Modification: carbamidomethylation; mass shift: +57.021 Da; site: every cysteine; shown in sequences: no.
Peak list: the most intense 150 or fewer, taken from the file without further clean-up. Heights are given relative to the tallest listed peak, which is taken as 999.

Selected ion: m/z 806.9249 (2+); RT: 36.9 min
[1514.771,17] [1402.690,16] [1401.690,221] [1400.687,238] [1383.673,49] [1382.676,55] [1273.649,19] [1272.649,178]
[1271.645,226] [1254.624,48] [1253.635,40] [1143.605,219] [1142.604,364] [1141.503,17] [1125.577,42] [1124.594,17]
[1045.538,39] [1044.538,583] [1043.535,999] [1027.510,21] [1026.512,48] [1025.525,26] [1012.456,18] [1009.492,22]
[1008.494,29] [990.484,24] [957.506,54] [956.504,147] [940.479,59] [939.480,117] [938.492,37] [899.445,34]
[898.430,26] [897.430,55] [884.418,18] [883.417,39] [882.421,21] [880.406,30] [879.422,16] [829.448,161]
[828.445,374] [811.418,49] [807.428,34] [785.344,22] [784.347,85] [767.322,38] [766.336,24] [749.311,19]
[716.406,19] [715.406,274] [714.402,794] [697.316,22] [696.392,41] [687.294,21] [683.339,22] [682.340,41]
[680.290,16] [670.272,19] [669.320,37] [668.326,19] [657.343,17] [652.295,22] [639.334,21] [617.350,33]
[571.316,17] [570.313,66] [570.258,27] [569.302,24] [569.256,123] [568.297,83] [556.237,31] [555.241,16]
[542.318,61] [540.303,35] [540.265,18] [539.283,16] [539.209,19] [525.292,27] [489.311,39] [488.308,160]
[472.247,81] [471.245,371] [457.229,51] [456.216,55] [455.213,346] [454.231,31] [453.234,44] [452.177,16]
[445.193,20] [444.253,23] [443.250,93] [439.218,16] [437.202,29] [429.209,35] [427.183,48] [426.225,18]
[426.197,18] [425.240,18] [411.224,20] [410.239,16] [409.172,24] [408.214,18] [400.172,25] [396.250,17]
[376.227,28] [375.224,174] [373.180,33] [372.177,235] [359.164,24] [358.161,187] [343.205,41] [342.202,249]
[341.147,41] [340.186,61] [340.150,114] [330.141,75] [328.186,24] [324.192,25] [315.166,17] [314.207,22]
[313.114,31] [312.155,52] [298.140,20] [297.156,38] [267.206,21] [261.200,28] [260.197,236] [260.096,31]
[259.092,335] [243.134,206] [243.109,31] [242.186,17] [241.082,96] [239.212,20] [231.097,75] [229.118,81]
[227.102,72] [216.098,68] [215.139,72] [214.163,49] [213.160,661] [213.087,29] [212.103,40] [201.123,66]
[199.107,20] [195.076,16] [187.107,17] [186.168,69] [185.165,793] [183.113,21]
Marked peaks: 185.17 a2, 186.17 a2 isotope, 187.11 internal-VS, 199.11 internal-PE-CO, 201.12 internal-EV-CO, 212.10 internal-NP, 213.16 b2, 214.16 b2 isotope, 215.14 internal-LE-CO, 216.10 internal-SQ, 227.10 internal-PE, 229.12 internal-EV, 231.10 internal-EE-CO, 241.08 internal-EE-H2O, 242.19 y2-H2O, 243.11 internal-QN, 243.13 internal-LE, 259.09 internal-EE, 260.10 internal-EE isotope, 260.20 y2, 261.20 y2 isotope, 297.16 internal-VSQ-H2O, 314.21 a3, 315.17 internal-VSQ, 324.19 b3-H2O, 330.14 internal-SQN, 340.15 internal-EEV-H2O, 340.19 internal-PEL, 341.15 internal-NPE, 342.20 b3, 343.21 b3 isotope, 358.16 internal-EEV, 359.16 internal-EEV isotope, 372.18 internal-LEE, 373.18 internal-LEE isotope, 375.22 y3, 376.23 y3 isotope, 429.21 internal-VSQN, 443.25 a4, 444.25 a4 isotope, 445.19 internal-EEVS, 453.23 b4-H2O, 454.23 internal-NPEL, 455.21 internal-PELD, 456.22 internal-PELD isotope, 471.25 b4, 472.25 b4 isotope, 488.31 y4, 489.31 y4 isotope, 542.32 a5, 568.30 internal-PELDI, 569.30 internal-PELDI isotope, 570.31 b5, 571.32 b5 isotope, 617.35 y5, 639.33 b6-H2O, 657.34 b6, 696.39 y6-H2O, 714.40 y6, 715.41 y6 isotope, 716.41 y6 2nd isotope, 811.42 y7-NH3, 828.45 y7, 829.45 y7 isotope, 882.42 b8-NH3, 899.45 b8, 938.49 y8-H2O, 939.48 y8-NH3, 940.48 y8-NH3 isotope, 956.50 y8, 957.51 y8 isotope, 1025.53 y9-H2O, 1026.51 y9-NH3, 1027.51 y9-NH3 isotope, 1043.54 y9, 1044.54 y9 isotope, 1045.54 y9 2nd isotope, 1124.59 y10-H2O, 1125.58 y10-NH3, 1142.60 y10, 1143.61 y10 isotope, 1253.64 y11-H2O, 1254.62 y11-NH3, 1271.65 y11, 1272.65 y11 isotope, 1273.65 y11 2nd isotope, 1382.68 y12-H2O, 1383.67 y12-H2O isotope, 1400.69 y12, 1401.69 y12 isotope, 1402.69 y12 2nd isotope
Peptide candidates:
1) VLEEVSQNPELDIK: 99%
Mods: none; Elemental formula: C70H117N17O26; Monoisotopic mass: 1611.8356 Da; Error: -0.2 ppm; Share of listed intensity explained: 88%; Bonds covered: 11 of 13; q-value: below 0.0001; From protein: Glutamate synthase [NADH] (CTHT_0008270, G0S005); Taxon: Chaetomium thermophilum; Neutral mass: 1611.835 Da; Order not shown by the fragments: V1-L2, I13-K14

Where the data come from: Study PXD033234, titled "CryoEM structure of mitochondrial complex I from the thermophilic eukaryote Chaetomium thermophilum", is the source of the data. This sample is of Thermochaetoides thermophila origin. The sample: material: purified mitochondrial complex I. Digestion was done with trypsin. The measurements used Orbitrap Fusion Lumos as the mass spectrometer and HCD for fragmentation.